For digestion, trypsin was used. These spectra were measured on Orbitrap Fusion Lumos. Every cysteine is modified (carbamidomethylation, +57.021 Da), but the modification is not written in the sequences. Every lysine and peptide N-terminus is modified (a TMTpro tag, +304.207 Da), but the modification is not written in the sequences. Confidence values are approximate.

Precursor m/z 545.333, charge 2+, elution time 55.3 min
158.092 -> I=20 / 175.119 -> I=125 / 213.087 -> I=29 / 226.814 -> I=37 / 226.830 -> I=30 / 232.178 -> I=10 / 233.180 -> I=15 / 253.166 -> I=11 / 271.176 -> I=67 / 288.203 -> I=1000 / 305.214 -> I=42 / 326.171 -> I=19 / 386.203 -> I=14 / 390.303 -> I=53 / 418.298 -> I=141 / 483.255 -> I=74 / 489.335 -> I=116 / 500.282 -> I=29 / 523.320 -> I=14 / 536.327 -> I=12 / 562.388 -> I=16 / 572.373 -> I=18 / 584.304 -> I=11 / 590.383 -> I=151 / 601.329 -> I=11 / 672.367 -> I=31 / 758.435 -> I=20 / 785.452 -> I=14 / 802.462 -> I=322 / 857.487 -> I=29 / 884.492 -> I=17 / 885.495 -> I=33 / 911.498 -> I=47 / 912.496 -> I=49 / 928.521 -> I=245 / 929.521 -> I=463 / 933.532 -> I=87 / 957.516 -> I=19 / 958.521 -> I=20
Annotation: 175.119 is y1+ +R, 288.203 is y2+ +L, 500.282 is y4+ +PD, 601.329 is y5+ +T, 672.367 is y6+ +A, 418.298 is b1+ +L, 489.335 is b2+ +A, 590.383 is b3+ +T, 802.462 is b5+ +PD, 158.092 is y1-NH3+, 271.176 is y2-NH3+, 386.203 is y3-NH3+, 483.255 is y4-NH3+, 584.304 is y5-NH3+, 572.373 is b3-H2O+, 390.303 is a1+, 562.388 is a3+, 536.327 is prec-H2O++, 213.087 is int(PD), 326.171 is int(PDL), 305.214 is whole tag
Possible peptides:
1) LATPDLR (highly likely)
Mods: only the fixed ones; Molecular formula: C42[13C]7H85N11[15N]2O14; Theoretical neutral mass: 1088.6514 Da; Matched intensity: 66%; Cleavages seen: 5 of 6; Measured neutral mass: 1088.651 Da; Order not fixed by the main ion series: P4-D5